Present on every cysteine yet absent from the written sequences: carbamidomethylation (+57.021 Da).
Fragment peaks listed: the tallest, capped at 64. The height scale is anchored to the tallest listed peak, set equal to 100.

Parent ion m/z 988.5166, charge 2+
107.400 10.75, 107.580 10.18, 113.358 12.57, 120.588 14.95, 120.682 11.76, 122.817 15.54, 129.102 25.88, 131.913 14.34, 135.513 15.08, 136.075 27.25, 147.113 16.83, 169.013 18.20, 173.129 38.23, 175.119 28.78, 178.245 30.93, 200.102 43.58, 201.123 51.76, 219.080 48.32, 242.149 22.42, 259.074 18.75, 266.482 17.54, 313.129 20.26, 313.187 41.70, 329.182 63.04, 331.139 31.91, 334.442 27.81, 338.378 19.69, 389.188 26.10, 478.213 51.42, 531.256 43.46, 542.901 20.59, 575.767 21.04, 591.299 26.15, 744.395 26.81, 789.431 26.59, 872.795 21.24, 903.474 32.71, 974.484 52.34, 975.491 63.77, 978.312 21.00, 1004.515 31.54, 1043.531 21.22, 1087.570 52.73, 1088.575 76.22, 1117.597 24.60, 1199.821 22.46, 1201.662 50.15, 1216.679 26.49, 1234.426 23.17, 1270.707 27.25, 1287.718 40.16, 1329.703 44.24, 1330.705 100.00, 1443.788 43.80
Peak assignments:
mz,ion
147.11,y1 +K
478.21,y4 +SED
591.30,y5 +I
789.43,y7 +VV
903.47,y9 +GG
1004.52,y10 +T
1117.60,y11 +L
1216.68,y12 +V
1287.72,y13 +A
219.08,b2 +AM[+15.9949]
129.10,y1-H2O
1270.71,y13-NH3
313.19,internal GGVV
329.18,internal LTGG
Proposed peptides:
* AM[+15.9949]LEDIAVLTGGVVISEDK - 99%
Mods: oxidation on M2
Molecular formula: C85H146N20O31S
Calculated mass: 1975.0184 Da
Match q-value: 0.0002
Measured neutral mass: 1975.019 Da
Order not shown by the fragments: A1-M2, L3-I6, S16-D18

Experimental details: The biological material was derived from Prevotella intermedia ATCC 25611 = DSM 20706. The sample: strain: ATCC 25611; medium: brain-heart infusion and tryptic soy broth with hemin, vitamin K and cysteine; time: 24 h growth. The proteins underwent trypsin digestion. Acquisition instrument: Orbitrap Fusion Lumos.